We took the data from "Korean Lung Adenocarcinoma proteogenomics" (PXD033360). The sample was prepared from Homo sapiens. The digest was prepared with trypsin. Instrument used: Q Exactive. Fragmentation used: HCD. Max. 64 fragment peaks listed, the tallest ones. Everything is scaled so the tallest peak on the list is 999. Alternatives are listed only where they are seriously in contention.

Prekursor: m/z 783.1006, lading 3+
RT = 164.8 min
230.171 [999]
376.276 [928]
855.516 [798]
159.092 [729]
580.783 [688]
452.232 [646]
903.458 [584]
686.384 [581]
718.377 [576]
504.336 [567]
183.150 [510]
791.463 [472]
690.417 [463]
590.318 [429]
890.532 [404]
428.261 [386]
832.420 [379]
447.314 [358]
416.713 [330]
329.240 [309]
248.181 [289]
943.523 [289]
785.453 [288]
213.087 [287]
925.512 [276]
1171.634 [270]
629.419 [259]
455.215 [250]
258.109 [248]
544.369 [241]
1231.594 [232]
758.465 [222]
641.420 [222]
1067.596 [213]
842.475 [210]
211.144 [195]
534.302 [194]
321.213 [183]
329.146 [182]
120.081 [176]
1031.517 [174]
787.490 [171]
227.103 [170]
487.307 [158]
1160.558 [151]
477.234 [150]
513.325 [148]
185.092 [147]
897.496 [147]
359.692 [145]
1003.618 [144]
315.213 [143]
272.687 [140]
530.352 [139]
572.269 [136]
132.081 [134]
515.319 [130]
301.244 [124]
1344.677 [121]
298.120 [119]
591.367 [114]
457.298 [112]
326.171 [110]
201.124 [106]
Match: (tmt)-C(cam)SLQNAQEALIVTWQK(tmt)
How sure: secure, 99%
Calculated monoisotopic mass: 2346.2771 Da | Mass error: +1.2 ppm | Backbone bonds with an ion: 14 of 15 | Protein match: OX-2 membrane glycoprotein (CD200, P41217) | Location: 51-66 | Taxon: Homo sapiens | Precursor neutral mass: 2346.280 Da | Order taken from the database: C1-S2
Fragment ions: {"whole tag": 230.17, "y1": 376.28, "imm W": 159.09, "b6": 903.46, "b4": 718.38, "y2": 504.34, "y4": 791.46, "y3": 690.42, "b3": 590.32, "y5": 890.53, "b5": 832.42, "b9": 1231.59, "internal-AQE": 329.15, "b7": 1031.52, "y2-NH3": 487.31, "b8": 1160.56, "b2": 477.23, "y6": 1003.62, "b10": 1344.68}